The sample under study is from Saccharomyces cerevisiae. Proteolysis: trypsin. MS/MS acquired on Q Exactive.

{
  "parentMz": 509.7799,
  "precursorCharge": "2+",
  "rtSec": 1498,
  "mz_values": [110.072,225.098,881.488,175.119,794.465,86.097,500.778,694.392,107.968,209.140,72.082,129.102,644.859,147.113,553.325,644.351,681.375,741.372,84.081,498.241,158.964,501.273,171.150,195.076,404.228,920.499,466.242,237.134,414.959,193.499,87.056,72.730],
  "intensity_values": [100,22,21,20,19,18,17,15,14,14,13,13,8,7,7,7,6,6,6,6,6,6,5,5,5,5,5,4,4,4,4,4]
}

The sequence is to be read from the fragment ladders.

In neutral form, the 2+ precursor at m/z 509.7799 has a mass of 1017.545 Da.

y ladder (C-terminus first), start = water + proton (19.018):
y1 175.119: +156.101 = R
y(n) 553.325: +378.206 = an unread stretch
y(n) 681.375: +128.050 = Q
y(n) 794.465: +113.090 = L/I
y(n) 881.488: +87.023 = S
The gap from the last y ion to the whole peptide (MH+) is 137.06, which corresponds to H

Reading from the N-terminal end, the b series starts at a proton (1.007):
b2 225.098: +224.091 = tentatively H + S, order unknown
b4 466.242: +241.144 = tentatively L/I + Q, order unknown

That gives HSLQ(378.206 Da)R; these steps do not settle the rest. L stands for leucine or isoleucine, which have the same mass.

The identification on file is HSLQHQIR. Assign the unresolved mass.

- HQI: calculated 378.202, observed 378.206
The whole peptide comes to 1017.547 Da, against 1017.545 measured.

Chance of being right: 0.99
Assigned peaks:
L/I immonium 86.10
H immonium 110.07
y1 175.12
b2 225.10
b4 466.24
precursor-H2O++ 500.78
precursor-NH3++ 501.27
y4 553.33
y5 681.38
y6 794.47
y7 881.49